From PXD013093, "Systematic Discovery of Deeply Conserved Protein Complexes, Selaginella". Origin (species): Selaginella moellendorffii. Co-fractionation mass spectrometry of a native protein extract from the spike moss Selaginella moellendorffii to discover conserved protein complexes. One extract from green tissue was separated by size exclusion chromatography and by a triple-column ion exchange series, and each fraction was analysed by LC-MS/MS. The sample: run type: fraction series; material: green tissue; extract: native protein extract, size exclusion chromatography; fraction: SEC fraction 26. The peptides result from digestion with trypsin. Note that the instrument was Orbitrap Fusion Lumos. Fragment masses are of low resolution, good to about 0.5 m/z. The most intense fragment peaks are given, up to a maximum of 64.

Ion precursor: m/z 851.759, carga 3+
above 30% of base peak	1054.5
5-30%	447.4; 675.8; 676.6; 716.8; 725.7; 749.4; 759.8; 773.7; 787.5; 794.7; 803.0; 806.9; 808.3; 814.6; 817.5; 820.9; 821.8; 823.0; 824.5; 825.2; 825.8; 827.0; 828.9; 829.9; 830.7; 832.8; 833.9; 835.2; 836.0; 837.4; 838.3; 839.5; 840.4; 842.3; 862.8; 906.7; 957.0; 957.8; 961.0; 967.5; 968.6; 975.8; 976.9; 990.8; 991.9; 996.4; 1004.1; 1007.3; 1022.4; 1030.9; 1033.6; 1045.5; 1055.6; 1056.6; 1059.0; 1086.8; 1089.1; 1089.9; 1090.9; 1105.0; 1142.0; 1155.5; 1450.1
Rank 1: FPSDPPHQPTPTEM[Oxidation]LWIQLFR - 99%
Modifications: oxidation on M14 | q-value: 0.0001 | Neutral mass: 2552.255 Da | Stretches of unproven order: F1-P2, S3-D4, P5-Q8, P9-T10, P11-M14, Q18-R21
Matched peaks: y17++ 1054.5, y13++ 824.5, y19++ 1155.5, y6 862.8, y11++ 725.7, y5 676.6, b4 447.4, y7 975.8, b8 906.7, b17++ 996.4, y11 1450.1, b13++ or y11-H2O++ 716.8